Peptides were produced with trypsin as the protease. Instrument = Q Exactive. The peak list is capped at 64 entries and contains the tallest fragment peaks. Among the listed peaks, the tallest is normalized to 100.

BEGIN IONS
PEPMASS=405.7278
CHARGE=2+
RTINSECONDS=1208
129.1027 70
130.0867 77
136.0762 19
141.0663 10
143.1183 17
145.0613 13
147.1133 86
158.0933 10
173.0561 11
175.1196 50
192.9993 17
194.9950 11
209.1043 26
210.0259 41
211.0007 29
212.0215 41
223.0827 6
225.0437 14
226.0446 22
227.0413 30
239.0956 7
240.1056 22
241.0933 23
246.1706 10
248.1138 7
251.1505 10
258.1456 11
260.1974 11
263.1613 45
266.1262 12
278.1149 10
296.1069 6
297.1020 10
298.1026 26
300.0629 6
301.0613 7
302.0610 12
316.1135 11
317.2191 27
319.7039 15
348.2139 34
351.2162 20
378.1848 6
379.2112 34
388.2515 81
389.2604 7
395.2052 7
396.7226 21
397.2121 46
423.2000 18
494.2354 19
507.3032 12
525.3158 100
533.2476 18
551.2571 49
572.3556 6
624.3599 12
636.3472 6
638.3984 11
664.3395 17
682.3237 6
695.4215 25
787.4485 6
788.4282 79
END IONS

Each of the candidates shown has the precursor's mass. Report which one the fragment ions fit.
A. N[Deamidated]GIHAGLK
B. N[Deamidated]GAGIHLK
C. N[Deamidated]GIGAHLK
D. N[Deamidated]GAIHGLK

Option: A; peptide: N[Deamidated]GIHAGLK.

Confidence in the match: 99%
Fragment ions: 129.1027 = y1-H2O | 130.0867 = y1-NH3 | 145.0613 = a2 | 147.1133 = y1 | 173.0561 = b2 | 209.1043 = HA internal | 251.1505 = IH internal | 258.1456 = a3 | 260.1974 = y2 | 263.1613 = y5^2 | 266.1262 = HAG internal | 317.2191 = y3 | 319.7039 = y6^2 | 348.2139 = y7^2 | 379.2112 = GIHA internal | 395.2052 = a4 | 396.7226 = precursor-H2O^2 | 397.2121 = precursor-NH3^2 | 423.2000 = b4 | 494.2354 = b5 | 525.3158 = y5 | 533.2476 = b6-H2O | 551.2571 = b6 | 636.3472 = a7 | 638.3984 = y6 | 664.3395 = b7 | 695.4215 = y7